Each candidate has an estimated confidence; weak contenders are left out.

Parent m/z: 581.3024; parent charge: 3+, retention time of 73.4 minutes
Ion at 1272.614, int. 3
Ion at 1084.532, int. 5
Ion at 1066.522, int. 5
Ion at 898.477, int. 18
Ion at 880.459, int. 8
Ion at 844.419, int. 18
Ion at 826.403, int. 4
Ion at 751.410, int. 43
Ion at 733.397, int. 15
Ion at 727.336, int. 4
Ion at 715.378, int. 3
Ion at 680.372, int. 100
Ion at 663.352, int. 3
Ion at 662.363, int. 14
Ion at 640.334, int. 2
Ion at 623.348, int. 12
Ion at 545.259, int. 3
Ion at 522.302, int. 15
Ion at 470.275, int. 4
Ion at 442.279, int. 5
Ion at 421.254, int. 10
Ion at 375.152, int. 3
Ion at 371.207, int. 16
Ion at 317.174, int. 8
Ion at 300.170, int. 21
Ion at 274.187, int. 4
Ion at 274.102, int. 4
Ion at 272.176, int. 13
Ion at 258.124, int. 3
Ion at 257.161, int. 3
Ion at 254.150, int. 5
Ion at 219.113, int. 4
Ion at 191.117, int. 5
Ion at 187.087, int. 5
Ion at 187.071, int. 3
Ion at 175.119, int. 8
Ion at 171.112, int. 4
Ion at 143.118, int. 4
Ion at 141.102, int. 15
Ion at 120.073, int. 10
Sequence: LWAVTSGEFAGTTFVR [0.99]
Mods: none | Calculated monoisotopic mass: 1740.8835 Da | Share of listed intensity explained: 88% | Bond coverage: 13 of 15 | Taxon: Sordaria macrospora | Precursor neutral mass: 1740.885 Da
Annotation:
175.119,y(1)
274.187,y(2)
421.254,y(3)
522.302,y(4)
623.348,y(5)
680.372,y(6)
751.410,y(7)
898.477,y(8)
1084.532,y(10)
1272.614,y(12)
300.170,b(2)
371.207,b(3)
470.275,b(4)
715.378,b(7)
844.419,b(8)
257.161,y(2)-NH3
662.363,y(6)-H2O
663.352,y(6)-NH3
733.397,y(7)-H2O
880.459,y(8)-H2O
1066.522,y(10)-H2O
826.403,b(8)-H2O
272.176,a(2)
442.279,a(4)
143.118,internal AV-CO
171.112,internal AV
187.071,internal GE
191.117,internal FA-CO
219.113,internal FA
258.124,internal WA
274.102,internal SGE
375.152,internal TSGE

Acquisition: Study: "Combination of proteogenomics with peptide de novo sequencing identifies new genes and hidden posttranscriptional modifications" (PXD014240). Sample source (organism): Sordaria macrospora. Conditions of this sample: strain: R19027 (wild type); genotype: wild type; genome: PRJNA391581; material: mycelium; time: 7 days; medium: BMM liquid medium; method: trypsin digestion, pH 8. Digestion protease: trypsin.